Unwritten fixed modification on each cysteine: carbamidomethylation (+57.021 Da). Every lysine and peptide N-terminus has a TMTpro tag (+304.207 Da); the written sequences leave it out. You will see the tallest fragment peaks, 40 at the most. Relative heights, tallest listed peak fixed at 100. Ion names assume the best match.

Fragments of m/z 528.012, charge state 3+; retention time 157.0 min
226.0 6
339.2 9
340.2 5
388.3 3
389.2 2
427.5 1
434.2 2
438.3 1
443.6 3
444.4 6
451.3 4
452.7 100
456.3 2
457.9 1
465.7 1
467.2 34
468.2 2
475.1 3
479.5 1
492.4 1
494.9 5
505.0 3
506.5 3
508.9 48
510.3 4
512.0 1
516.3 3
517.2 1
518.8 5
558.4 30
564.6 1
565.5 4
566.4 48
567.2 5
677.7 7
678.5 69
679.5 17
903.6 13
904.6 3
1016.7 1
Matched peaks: 451.3 (y1+ +K), 677.7 (y3+ +LI), 339.2 (y3++), 903.6 (y5+ +II), 452.7 (y5++), 565.5 (b2+ +M(ox)L), 904.6 (y5+ M+1)
Call: M(ox)LNIILIK
Match probability: 0.95
Modifications: oxidation on M1; Formula: C61[13C]14H134N12[15N]4O17S; Calculated mass: 1581.0185 Da; Bonds covered: 4 of 7; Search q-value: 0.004; Organism: Homo sapiens; Observed mass: 1581.014 Da

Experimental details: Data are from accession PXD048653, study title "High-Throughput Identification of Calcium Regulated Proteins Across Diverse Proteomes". This one is from Homo sapiens. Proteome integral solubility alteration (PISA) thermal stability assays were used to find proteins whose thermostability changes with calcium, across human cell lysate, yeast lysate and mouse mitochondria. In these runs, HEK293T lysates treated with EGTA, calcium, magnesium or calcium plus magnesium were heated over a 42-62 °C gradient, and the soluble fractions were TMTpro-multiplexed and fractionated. Sample conditions: strain: HEK293T; material: cell lysate, soluble fraction after heating; treatment: thermal gradient 42-62 °C (PISA); fraction: 2. Protease for the digest: trypsin. Spectra were acquired by CID fragmentation; the instrument was Orbitrap Eclipse. Fragments were measured at unit resolution, so match them within 0.5 m/z.